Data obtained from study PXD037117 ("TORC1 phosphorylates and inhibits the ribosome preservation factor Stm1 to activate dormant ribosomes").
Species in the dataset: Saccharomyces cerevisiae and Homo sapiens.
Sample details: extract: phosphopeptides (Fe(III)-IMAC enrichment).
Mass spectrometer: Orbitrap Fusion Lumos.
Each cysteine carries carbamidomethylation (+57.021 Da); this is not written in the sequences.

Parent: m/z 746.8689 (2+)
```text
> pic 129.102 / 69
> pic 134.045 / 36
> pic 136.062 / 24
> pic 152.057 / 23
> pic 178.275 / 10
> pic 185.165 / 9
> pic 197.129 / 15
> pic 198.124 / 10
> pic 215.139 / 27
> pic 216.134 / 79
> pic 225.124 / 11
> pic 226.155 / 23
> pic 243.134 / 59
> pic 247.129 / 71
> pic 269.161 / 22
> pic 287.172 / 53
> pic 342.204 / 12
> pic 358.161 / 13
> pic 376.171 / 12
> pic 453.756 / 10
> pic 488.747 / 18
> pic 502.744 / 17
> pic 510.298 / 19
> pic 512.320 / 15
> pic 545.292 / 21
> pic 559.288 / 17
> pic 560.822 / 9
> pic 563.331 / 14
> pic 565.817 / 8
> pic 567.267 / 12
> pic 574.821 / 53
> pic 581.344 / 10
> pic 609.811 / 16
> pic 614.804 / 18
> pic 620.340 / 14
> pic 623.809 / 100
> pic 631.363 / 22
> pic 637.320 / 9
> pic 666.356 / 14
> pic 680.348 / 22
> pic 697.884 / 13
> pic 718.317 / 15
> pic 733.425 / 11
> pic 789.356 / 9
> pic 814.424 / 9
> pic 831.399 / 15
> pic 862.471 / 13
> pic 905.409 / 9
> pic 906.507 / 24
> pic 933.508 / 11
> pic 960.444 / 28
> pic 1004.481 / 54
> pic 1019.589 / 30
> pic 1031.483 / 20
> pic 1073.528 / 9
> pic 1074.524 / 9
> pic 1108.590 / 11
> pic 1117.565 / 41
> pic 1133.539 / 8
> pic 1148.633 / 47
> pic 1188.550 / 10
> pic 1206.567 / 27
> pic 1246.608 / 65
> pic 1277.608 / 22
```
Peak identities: 134.045 y1 +D, 247.129 y2 +I, 376.171 y3 +E, 814.424 y7, 1206.567 y10 +PKS(ph), 1277.608 y11 +A, 216.134 b2 +SK, 287.172 b3 +A, 512.320 b5 +PK, 905.409 b8 +S(ph)PE, 1004.481 b9 +V, 502.744 b9²⁺, 1117.565 b10 +I, 559.288 b10²⁺, 1246.608 b11 +E, 623.809 b11²⁺, 680.348 b12²⁺ +I, 358.161 y3-H2O, 1108.590 y10-H3PO4, 1188.550 y10-H2O, 198.124 b2-H2O, 269.161 b3-H2O, 581.344 b6-H3PO4, 906.507 b9-H3PO4, 453.756 b9-H3PO4²⁺, 1019.589 b10-H3PO4, 510.298 b10-H3PO4²⁺, 1148.633 b11-H3PO4, 574.821 b11-H3PO4²⁺, 614.804 b11-H2O²⁺, 631.363 b12-H3PO4²⁺, 697.884 p-H3PO4²⁺, 215.139 internal-IE-CO, 225.124 internal-IE-H2O, 226.155 internal-PK, 243.134 internal-IE, 342.204 internal-EVI, 718.317 internal-PKS(ph)PEV
Putative peptide: SKAPKS(ph)PEVIEID
Reliability: 0.99
Chemical formula: C62H106N15O25P
Monoisotopic mass: 1491.7222 Da
Precursor error: +0.7 ppm
Share of listed intensity explained: 73%
Bonds covered: 9 of 12
Residues whose order the peaks leave open: S1-K2, P4-K5, P7-E8